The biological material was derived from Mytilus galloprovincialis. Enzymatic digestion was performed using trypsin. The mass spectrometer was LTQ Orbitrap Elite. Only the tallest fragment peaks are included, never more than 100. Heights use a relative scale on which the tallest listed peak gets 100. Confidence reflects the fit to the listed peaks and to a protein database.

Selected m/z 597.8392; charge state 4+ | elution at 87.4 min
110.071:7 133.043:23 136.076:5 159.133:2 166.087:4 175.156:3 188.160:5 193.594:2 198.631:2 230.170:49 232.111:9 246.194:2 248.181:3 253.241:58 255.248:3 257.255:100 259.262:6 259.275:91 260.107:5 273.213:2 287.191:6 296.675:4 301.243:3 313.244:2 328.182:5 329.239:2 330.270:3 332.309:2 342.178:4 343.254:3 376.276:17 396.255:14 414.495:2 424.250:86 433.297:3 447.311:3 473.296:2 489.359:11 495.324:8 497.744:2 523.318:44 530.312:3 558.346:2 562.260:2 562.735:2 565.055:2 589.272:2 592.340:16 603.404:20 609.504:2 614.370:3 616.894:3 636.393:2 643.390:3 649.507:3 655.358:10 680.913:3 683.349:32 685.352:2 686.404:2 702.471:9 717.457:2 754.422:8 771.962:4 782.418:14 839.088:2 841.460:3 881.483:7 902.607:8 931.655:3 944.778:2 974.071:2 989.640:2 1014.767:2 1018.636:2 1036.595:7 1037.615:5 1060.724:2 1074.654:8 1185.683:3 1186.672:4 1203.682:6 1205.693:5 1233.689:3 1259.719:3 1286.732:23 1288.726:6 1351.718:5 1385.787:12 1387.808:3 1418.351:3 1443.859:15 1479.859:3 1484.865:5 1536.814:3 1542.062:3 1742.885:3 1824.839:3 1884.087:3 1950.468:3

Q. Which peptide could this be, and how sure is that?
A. (+229.16)-GHVC(+57.02)VVM(+15.99)EGDK(+229.16)VNLK(+229.16)
Probability: 0.99

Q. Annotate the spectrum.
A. 110.07 H immonium, 133.04 C(cam) immonium, 230.17 whole tag, 287.19 b1, 342.18 b4 2+, 376.28 y1, 396.26 a2, 424.25 b2, 489.36 y2, 495.32 a3, 523.32 b3, 530.31 int. GDK(+229.16), 603.40 y3, 655.36 a4, 680.91 y8 2+, 683.35 b4, 686.40 int. DK(+229.16)VN, 702.47 y4, 754.42 a5, 782.42 b5, 881.48 b6, 1443.86 y9-CH4SO

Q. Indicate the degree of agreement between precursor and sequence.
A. The m/z should be 597.8391 in theory, so the error is +0.1 ppm.

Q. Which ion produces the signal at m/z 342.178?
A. The peak at m/z 342.178 is assigned to b4 2+, which represents the first 4 residues (GHVC), charge 2+.